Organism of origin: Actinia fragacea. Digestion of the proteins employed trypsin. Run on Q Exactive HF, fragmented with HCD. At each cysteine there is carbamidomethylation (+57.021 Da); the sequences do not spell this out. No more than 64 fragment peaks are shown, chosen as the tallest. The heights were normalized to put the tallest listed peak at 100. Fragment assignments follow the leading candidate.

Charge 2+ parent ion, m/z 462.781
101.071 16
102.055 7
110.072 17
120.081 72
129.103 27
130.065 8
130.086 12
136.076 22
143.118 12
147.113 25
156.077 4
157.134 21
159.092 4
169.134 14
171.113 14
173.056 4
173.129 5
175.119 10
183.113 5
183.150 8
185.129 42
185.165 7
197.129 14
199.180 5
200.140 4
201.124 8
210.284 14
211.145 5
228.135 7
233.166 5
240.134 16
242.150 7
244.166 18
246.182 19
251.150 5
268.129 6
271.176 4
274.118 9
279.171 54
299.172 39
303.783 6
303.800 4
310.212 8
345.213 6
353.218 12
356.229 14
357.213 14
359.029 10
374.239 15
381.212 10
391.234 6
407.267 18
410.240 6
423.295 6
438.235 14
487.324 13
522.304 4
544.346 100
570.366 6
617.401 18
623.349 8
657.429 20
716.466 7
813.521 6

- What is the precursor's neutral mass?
  It is 923.547 Da, since (m/z − 1.00728) × 2 gives that value.

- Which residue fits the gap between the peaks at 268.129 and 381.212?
  Measured gap 113.083 versus residue mass 113.084: a match to leucine or isoleucine (L/I).

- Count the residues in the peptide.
  It has 9 residues.

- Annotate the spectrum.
  y1 +K at 147.113; y2 +V at 246.182; y3 +Q at 374.239; y4 +I at 487.324; y4++ at 244.166; y5 +G at 544.346; y6 +L at 657.429; y8 +GV at 813.521; y8++ at 407.267; b3 +[Gln->pyro-Glu]-QGV at 268.129; b4 +L at 381.212; b5 +G at 438.235; y1-H2O at 129.103; y1-NH3 at 130.086; y3-H2O at 356.229; y3-NH3 at 357.213; a3 at 240.134; a4 at 353.218; a5 at 410.240; int. GIQ at 299.172; imm Q at 101.071

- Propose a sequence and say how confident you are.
  [Gln->pyro-Glu]-QGVLGIQVK
ID confidence: very high
Also possible: none found